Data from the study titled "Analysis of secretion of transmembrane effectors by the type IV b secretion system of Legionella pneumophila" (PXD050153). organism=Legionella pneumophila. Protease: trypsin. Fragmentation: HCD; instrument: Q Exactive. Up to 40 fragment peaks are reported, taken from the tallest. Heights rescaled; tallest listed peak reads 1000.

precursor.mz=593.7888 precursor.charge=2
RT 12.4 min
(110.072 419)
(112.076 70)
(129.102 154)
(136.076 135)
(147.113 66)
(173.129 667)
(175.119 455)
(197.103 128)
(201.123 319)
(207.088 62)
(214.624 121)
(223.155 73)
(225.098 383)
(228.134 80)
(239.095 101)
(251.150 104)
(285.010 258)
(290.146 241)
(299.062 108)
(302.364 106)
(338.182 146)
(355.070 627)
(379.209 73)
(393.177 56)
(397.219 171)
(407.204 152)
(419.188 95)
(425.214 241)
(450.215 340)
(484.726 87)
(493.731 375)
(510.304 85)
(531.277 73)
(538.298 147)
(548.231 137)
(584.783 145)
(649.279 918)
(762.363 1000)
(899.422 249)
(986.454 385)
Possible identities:
1. SLSHLTEEDR (99%)
Modifications: none; Termini: one end was not made by the enzyme
What each peak is:
* 175.12 = y1
* 290.15 = y2
* 419.19 = y3
* 548.23 = y4
* 649.28 = y5
* 762.36 = y6
* 899.42 = y7
* 450.22 = y7²⁺
* 986.45 = y8
* 493.73 = y8²⁺
* 201.12 = b2
* 425.21 = b4
* 538.30 = b5
* 484.73 = y8-H2O²⁺
* 407.20 = b4-H2O
* 173.13 = a2
* 397.22 = a4
* 510.30 = a5
* 584.78 = parent-H2O²⁺
* 197.10 = SH-CO internal
* 207.09 = SH-H2O internal
* 223.16 = HL-CO internal
* 225.10 = SH internal
* 251.15 = HL internal
* 338.18 = LSH internal
* 110.07 = Imm-H